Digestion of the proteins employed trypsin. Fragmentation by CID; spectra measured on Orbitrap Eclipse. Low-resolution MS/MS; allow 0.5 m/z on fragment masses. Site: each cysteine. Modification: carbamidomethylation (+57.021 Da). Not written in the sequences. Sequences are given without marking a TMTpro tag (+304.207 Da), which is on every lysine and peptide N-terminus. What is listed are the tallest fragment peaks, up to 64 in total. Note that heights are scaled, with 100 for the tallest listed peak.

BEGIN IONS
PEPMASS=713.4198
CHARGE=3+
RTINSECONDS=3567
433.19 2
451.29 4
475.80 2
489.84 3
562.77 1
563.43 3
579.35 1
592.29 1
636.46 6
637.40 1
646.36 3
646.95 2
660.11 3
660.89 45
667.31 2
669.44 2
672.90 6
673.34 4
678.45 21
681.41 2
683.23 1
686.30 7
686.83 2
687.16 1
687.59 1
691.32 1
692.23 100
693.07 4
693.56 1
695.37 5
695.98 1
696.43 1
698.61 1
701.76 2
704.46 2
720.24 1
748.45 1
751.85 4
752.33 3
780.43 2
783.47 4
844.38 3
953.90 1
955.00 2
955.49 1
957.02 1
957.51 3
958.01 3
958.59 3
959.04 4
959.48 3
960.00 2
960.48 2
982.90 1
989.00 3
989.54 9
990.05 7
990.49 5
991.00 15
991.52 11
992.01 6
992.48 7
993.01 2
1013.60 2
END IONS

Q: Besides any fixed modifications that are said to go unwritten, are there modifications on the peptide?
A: Yes, it bears oxidation on M4.

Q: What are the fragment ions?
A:
| m/z | ion |
|---|---|
| 451.29 | y1 |
| 636.46 | y3 |
| 637.40 | y3+i |
| 678.45 | b6²⁺ |
| 692.23 | y9-H2O²⁺ |
| 783.47 | y4 |
| 1013.60 | y6 |

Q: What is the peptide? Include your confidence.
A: KQIM[+15.9949]TEFGQK [0.99]

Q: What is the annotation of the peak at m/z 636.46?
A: Peak at m/z 636.46, assigned y3: the last 3 residues (GQK), charge 1+.

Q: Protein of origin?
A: Small ribosomal subunit protein uS15 (rpsO, A0A291QH02), residues 9 to 18.

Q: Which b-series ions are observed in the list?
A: b6.